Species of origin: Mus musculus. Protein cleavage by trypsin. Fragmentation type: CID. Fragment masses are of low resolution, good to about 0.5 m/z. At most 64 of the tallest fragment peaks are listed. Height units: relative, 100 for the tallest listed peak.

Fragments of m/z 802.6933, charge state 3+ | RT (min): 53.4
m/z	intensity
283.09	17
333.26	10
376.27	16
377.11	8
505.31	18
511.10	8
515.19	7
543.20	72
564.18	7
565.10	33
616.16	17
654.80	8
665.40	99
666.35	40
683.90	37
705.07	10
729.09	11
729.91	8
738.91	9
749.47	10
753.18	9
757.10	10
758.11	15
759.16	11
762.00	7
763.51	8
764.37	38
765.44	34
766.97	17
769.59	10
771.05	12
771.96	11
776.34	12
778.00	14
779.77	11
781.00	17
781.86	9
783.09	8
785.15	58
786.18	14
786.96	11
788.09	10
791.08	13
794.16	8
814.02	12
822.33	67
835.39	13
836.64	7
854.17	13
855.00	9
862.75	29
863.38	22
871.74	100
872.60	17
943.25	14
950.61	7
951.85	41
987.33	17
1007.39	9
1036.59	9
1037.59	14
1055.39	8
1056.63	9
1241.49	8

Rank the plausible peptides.
  YRNPSNC(+57.02)YGEESNAVC(+57.02)EK(+229.16) (99%)

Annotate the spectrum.
y3^2 (333.26), y1 (376.27), y2 (505.31), y3 (665.40), y3 iso1 (666.35), y11^2 (758.11), y4 (764.37), b14^2 (822.33), y5 (835.39), b15^2 (871.74), b16^2 (951.85), y15^2 (987.33), y7 (1036.59), b8 (1055.39), b10 (1241.49)